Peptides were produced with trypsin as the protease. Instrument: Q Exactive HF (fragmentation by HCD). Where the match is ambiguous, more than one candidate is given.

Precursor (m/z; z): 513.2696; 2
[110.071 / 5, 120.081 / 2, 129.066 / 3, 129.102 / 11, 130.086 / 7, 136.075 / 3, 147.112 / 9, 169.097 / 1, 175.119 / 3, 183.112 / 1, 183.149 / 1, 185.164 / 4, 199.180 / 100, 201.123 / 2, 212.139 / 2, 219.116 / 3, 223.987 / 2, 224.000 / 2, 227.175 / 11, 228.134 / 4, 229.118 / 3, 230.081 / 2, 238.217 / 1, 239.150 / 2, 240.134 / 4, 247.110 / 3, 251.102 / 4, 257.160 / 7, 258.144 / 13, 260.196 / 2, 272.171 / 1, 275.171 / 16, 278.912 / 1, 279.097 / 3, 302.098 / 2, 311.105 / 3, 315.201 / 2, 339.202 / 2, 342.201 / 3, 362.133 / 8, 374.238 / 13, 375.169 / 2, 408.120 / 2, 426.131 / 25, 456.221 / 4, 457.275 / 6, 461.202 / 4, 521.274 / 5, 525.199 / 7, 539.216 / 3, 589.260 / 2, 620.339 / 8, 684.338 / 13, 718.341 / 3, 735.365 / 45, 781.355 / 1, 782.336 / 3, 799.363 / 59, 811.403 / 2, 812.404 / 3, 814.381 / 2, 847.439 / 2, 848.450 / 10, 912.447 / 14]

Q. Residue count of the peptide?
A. A total of 8 residues.

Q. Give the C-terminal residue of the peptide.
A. Lysine (K)

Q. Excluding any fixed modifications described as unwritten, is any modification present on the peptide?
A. Yes, the peptide carries oxidation on M5.

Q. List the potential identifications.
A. {"LIDYM(ox)VQK": "high"}

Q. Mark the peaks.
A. 199.180 = a2, 799.363 = y6, 735.365 = y6-CH4SO, 426.131 = internal DYM(ox), 275.171 = y2, 912.447 = y7, 374.238 = y3, 684.338 = y5, 258.144 = y2-NH3, 129.102 = y1-H2O, 227.175 = b2, 848.450 = y7-CH4SO, 147.112 = y1, 620.339 = y5-CH4SO, 525.199 = internal DYM(ox)V, 130.086 = y1-NH3, 257.160 = y2-H2O, 457.275 = y4-CH4SO, 521.274 = y4, 251.102 = internal DY-CO, 228.134 = internal VQ, 247.110 = internal M(ox)V, 342.201 = b3, 279.097 = internal DY, 219.116 = internal M(ox)V-CO, 782.336 = y6-NH3, 311.105 = internal YM(ox), 539.216 = internal IDYM(ox), 229.118 = internal ID, 136.075 = imm. Y, 375.169 = internal M(ox)VQ, 201.123 = internal ID-CO, 781.355 = y6-H2O

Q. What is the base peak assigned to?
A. Ion: a2. m/z: 199.180. Corresponds to the first 2 residues (LI), charge 1+, minus CO.

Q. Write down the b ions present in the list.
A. b2 and b3.